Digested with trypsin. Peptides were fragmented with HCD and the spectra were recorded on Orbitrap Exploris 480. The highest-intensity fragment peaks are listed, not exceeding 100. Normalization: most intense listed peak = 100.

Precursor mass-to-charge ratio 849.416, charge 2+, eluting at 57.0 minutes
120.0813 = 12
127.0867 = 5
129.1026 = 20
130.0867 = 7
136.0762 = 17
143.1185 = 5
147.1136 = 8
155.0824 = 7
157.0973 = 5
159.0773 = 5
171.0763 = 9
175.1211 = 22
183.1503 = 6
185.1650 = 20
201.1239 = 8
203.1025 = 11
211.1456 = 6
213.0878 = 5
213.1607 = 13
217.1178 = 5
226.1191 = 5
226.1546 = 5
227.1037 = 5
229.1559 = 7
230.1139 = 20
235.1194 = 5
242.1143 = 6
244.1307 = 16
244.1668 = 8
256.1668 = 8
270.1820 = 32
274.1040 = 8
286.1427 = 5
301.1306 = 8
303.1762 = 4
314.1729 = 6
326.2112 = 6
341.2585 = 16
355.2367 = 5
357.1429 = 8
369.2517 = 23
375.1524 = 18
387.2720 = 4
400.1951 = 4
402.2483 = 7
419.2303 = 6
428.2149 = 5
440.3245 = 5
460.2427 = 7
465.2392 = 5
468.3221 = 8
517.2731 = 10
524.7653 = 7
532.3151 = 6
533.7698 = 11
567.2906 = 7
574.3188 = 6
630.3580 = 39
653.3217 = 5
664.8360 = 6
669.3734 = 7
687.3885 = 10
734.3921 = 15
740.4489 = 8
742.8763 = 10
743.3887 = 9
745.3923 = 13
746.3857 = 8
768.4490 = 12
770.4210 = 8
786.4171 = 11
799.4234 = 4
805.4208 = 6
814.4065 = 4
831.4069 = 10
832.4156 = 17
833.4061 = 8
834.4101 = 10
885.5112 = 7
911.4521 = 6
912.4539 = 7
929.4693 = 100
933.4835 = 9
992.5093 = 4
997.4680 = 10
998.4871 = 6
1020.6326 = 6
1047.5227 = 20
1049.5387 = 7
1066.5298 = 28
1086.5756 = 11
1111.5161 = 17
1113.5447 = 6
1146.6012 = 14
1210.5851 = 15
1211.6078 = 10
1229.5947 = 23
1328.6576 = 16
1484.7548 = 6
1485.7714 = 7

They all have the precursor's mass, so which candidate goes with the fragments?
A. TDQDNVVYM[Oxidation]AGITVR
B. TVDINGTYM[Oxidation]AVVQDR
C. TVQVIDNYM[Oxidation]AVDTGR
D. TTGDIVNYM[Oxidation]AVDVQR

Answer: D

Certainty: confident
What each peak is:
  136.0762 Imm-Y
  175.1211 y(1)
  203.1025 b(2)
  242.1143 b(3)-18
  303.1762 y(2)
  357.1429 b(4)-18
  375.1524 b(4)
  402.2483 y(3)
  517.2731 y(4)
  653.3217 y(11)-18^2
  669.3734 y(6)-18
  687.3885 y(6)
  834.4101 y(7)
  933.4835 y(8)-64
  997.4680 y(8)
  1047.5227 y(9)-64
  1111.5161 y(9)
  1210.5851 y(10)